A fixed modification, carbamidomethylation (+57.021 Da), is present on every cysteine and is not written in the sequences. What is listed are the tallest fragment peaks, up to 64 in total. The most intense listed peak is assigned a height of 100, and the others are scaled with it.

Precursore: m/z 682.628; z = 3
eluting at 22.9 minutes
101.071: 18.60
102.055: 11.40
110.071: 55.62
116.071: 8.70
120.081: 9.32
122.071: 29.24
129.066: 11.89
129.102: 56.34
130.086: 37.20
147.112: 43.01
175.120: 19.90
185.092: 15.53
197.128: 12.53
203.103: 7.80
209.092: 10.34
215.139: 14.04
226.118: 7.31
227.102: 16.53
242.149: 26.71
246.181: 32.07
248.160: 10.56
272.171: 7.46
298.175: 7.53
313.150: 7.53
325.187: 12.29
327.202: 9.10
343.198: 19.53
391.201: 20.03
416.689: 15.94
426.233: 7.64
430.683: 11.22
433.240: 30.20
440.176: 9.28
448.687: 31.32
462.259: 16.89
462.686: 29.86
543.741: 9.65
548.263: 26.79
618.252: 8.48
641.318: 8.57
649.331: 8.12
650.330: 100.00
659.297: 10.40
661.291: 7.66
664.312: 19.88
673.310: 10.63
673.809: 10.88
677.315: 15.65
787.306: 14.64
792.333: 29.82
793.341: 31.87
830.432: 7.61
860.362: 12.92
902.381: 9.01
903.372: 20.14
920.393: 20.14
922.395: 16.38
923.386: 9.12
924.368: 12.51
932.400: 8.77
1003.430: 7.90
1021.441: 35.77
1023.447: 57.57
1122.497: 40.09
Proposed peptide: (+42.01)-TTSHM(+15.99)NGHVTEESDSEVK 0.90
Molecular formula: C81H128N24O36S | Protein match: Protein PALS1 (PALS1, Q8N3R9) | Residues: 2-19 | Organism: Homo sapiens | Stretches of unproven order: T1-G7, S13-D14, S15-E16
Peak labels:
* 102.055 = Imm-E
* 110.071 = Imm-H
* 116.071 = a1
* 129.102 = y1-H2O
* 130.086 = y1-NH3
* 147.112 = y1
* 227.102 = b2-H2O
* 246.181 = y2
* 462.259 = y4
* 462.686 = b8²⁺
* 618.252 = b11-H2O²⁺
* 664.312 = y6
* 787.306 = b7
* 860.362 = b8-CH4SO
* 922.395 = y8
* 924.368 = b8
* 1023.447 = b9
* 1122.497 = y10

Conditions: In terms of species, the sample is from Homo sapiens. The sample: strain: VCaP; material: prostate cancer cell line. The digest was prepared with trypsin. Spectra were recorded on Q Exactive Plus using HCD fragmentation.